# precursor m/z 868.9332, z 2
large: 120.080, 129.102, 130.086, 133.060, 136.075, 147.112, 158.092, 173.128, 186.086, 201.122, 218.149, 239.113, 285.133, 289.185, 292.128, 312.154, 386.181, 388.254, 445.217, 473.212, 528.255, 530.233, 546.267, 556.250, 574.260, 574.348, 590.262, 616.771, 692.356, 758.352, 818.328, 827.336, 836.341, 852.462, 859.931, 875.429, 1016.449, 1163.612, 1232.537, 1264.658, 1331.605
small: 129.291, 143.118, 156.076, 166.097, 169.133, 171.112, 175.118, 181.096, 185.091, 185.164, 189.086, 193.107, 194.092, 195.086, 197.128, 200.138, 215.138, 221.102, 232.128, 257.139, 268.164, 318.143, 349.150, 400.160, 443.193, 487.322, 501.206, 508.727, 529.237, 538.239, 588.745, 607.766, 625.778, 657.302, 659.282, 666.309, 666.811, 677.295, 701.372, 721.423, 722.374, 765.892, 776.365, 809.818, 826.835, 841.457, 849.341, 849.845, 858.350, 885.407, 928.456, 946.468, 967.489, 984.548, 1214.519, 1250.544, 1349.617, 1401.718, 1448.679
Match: TSFHTPVDMFSVVAAK 99%
PTMs: none; Calculated monoisotopic mass: 1735.8603 Da; Cleavages seen: 12 of 15
Labelled peaks:
imm. F	120.080
y_1-H2O	129.102
y_1-NH3	130.086
internal-VA-CO	143.118
y_1	147.112
internal-PV-CO	169.133
internal-VA	171.112
b_2	189.086
internal-PV	197.128
y_2-H2O	200.138
y_2-NH3	201.122
y_2	218.149
internal-HT-H2O	221.102
internal-HT	239.113
internal-FH-CO	257.139
internal-FH	285.133
y_3	289.185
internal-PVD	312.154
b_3-H2O	318.143
internal-FHT	386.181
y_4	388.254
internal-PVDM	443.193
a_4	445.217
b_4	473.212
y_5	487.322
b_9²⁺	508.727
a_5	546.267
b_5-H2O	556.250
b_5	574.260
internal-PVDMF	590.262
b_11-H2O²⁺	616.771
b_11²⁺	625.778
b_12-H2O²⁺	666.309
b_12-H2O²⁺+i	666.811
internal-PVDMFS	677.295
y_13-H2O²⁺	692.356
y_7	721.423
y_14-H2O²⁺	765.892
y_8	852.462
prec-H2O²⁺	859.931
b_8	885.407
y_9	967.489
b_9	1016.449
y_11	1163.612
b_11-H2O	1232.537
b_11	1250.544
y_12	1264.658
b_12-H2O	1331.605
b_12	1349.617
y_13	1401.718
b_13	1448.679

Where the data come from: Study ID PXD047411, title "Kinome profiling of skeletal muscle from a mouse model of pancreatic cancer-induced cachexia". Species sampled: Mus musculus. Protein digestion was performed with trypsin. Instrument: Q Exactive HF; fragmentation: HCD.